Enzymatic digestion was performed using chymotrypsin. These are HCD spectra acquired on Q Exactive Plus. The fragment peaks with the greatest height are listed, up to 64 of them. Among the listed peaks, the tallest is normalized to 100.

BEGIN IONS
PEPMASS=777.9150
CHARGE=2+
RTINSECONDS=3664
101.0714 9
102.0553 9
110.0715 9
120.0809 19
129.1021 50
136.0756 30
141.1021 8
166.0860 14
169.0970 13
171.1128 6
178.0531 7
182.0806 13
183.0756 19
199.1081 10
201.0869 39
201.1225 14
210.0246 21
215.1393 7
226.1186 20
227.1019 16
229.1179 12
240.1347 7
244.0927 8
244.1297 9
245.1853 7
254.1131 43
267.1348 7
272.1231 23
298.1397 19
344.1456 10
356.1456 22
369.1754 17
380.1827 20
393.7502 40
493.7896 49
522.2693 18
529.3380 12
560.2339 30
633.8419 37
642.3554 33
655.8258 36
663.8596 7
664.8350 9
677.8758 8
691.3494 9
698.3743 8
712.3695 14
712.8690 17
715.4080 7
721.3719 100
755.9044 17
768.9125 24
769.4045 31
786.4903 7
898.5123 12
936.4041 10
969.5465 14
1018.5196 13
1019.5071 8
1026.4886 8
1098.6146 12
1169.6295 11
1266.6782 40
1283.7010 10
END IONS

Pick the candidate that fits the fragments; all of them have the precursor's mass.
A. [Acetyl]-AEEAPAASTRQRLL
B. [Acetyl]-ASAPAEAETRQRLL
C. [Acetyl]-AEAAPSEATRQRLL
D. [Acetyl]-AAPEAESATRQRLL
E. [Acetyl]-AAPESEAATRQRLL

B fits best. Matching b and y ions: 6 for A, 13 for B, 7 for C, 6 for D and 6 for E.

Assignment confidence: high, 99%
Identified fragments: 101.07: imm(Q) | 102.06: imm(E) | 141.10: int(AP-CO) | 169.10: int(AP) | 183.08: b2-H2O | 201.09: b2 | 240.13: int(APA) | 244.13: a3 | 245.19: y2 | 254.11: b3-H2O | 272.12: b3 | 298.14: int(PAE) | 369.18: b4 | 493.79: y8^2+ | 529.34: y4 | 633.84: y11-NH3^2+ | 642.36: y11^2+ | 655.83: b12^2+ | 677.88: y12^2+ | 712.37: b13^2+ | 712.87: y13-NH3^2+ | 768.91: prec-H2O^2+ | 769.40: prec-NH3^2+ | 786.49: y6 | 898.51: y7-NH3 | 969.55: y8-NH3 | 1026.49: b10 | 1169.63: y10-NH3 | 1266.68: y11-NH3 | 1283.70: y11